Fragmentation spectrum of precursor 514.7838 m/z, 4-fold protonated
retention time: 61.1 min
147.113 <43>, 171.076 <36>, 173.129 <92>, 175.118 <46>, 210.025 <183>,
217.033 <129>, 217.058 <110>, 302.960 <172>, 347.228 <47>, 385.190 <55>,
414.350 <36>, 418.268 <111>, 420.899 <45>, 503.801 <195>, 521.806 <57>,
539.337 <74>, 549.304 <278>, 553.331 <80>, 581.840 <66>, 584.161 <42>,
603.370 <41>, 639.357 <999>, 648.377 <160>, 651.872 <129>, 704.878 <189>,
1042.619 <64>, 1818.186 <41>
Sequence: GRLNRLPAAGVGDMVMATVK
Assignment confidence: good, 90%
Molecular formula: C87H154N28O25S2 | Error: -1.0 ppm | Matched intensity: 62% | Bonds covered: 9 of 19 | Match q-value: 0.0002 | Protein match: Large ribosomal subunit protein uL14 (RPL23, P62829) | Precursor neutral mass: 2055.106 Da | Order not fixed by the main ion series: G1-G10, T18-V19
Peak identities:
m/z 147.113: y1
m/z 347.228: y3
m/z 418.268: y4
m/z 549.304: y5
m/z 648.377: y6
m/z 503.801: b10^2
m/z 553.331: b11^2
m/z 581.840: b12^2
m/z 639.357: b13^2
m/z 704.878: b14^2

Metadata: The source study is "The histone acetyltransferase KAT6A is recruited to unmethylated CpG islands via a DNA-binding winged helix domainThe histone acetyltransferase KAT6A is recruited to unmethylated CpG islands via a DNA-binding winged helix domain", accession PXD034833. The sample was taken from Homo sapiens. The digest was prepared with trypsin. Measured on Q Exactive HF (HCD).